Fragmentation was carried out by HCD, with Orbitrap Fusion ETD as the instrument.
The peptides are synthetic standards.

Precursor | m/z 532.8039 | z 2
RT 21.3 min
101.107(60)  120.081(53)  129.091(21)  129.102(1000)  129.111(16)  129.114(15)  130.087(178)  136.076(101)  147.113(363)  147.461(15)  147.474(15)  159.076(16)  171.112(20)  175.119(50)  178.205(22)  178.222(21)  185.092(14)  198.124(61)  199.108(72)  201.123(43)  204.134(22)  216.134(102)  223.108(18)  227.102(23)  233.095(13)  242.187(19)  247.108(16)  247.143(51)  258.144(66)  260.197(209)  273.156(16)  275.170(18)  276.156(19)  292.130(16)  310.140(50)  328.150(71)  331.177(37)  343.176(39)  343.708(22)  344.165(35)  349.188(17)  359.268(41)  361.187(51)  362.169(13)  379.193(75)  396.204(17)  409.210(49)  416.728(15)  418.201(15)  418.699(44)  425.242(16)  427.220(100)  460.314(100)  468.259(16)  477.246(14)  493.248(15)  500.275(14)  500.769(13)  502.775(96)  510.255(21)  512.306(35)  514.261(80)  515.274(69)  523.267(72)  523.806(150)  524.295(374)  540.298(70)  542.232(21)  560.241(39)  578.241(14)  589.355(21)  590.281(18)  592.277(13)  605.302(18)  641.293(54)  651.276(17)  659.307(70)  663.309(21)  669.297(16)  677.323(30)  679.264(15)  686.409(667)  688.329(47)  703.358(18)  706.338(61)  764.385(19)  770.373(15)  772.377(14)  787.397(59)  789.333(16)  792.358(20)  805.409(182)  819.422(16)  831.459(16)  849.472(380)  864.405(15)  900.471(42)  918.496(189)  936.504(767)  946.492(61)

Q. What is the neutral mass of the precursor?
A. Neutral mass = 2 × (m/z − 1.00728) = 1063.593 Da.

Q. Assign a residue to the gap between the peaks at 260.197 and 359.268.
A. The spacing comes out at 99.071. That corresponds to valine (V), residue mass 99.068.

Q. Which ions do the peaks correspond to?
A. 147.113: y1 +K; 260.197: y2 +L; 359.268: y3 +V; 460.314: y4 +T; 589.355: y5 +E; 686.409: y6 +P; 343.708: y6++; 849.472: y7 +Y; 425.242: y7++; 936.504: y8 +S; 216.134: b2 +KS; 379.193: b3 +Y; 706.338: b6 +PET; 805.409: b7 +V; 918.496: b8 +L; 129.102: y1-H2O; 130.087: y1-NH3; 242.187: y2-H2O; 831.459: y7-H2O; 416.728: y7-NH3++; 198.124: b2-H2O; 199.108: b2-NH3; 361.187: b3-H2O; 362.169: b3-NH3; 688.329: b6-H2O; 787.397: b7-H2O; 900.471: b8-H2O; 101.107: a1; 524.295: p-NH3++; 201.123: internal TV; 227.102: internal PE; 310.140: internal PET-H2O; 328.150: internal PET; 427.220: internal PETV; 540.298: internal PETVL; 136.076: Imm-Y

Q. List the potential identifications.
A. KSYPETVLK
Probability correct: 0.99
Could also be: nothing close

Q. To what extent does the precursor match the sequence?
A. Theory gives m/z 532.8030; the error is then +1.8 ppm.

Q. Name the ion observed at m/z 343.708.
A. The ion at m/z 343.708 is y6++, corresponding to the last 6 residues (PETVLK), charge 2+.

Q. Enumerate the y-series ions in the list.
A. y1, y2, y3, y4, y5, y6, y7 and y8.

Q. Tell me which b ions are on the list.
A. b2, b3, b6, b7 and b8.